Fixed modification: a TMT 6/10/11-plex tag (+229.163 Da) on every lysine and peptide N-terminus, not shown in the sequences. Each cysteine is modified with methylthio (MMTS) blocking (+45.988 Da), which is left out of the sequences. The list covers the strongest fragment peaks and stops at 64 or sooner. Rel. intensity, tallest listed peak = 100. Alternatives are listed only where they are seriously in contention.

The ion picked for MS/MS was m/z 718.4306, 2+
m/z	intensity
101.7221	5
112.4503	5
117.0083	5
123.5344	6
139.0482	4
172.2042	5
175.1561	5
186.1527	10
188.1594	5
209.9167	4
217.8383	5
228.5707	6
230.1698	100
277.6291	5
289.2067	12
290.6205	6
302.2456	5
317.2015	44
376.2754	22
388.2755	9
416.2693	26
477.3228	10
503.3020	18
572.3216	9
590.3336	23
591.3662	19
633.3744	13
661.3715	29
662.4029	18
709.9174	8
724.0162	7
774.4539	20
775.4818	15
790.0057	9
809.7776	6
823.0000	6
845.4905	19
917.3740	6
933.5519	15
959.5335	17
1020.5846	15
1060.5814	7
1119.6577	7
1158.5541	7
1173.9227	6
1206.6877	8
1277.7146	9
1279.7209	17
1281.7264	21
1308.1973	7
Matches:
1. SVSSALANTK (prob. 99%)
Formula: C56[13C]8H112N14[15N]2O20; Monoisotopic mass: 1434.8448 Da; Precursor mass error: +1.3 ppm; Intensity explained: 72%; Bond coverage: 9 of 9; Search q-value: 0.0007; Protein: Histidine-rich glycoprotein (HRG, Q28640); Protein positions: 120-129; Observed mass: 1434.847 Da
Assigned peaks: 230.1698 is whole tag; 289.2067 is a1; 317.2015 is b1; 376.2754 is y1; 388.2755 is a2; 416.2693 is b2; 477.3228 is y2; 503.3020 is b3; 572.3216 is b4-H2O; 590.3336 is b4; 591.3662 is y3; 633.3744 is a5; 661.3715 is b5; 662.4029 is y4; 709.9174 is precursor-NH3++; 774.4539 is b6; 775.4818 is y5; 845.4905 is b7; 933.5519 is y7; 959.5335 is b8; 1020.5846 is y8; 1060.5814 is b9; 1119.6577 is y9

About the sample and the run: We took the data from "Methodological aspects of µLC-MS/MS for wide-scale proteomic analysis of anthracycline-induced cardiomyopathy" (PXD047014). The specimen is from Oryctolagus cuniculus. Sample conditions: strain: New Zealand White; material: left ventricular myocardium; tmt channels: daunorubicin-treated and saline control, 3 animals each. Protease: trypsin. Mass spectrometer Q Exactive, fragmentation HCD.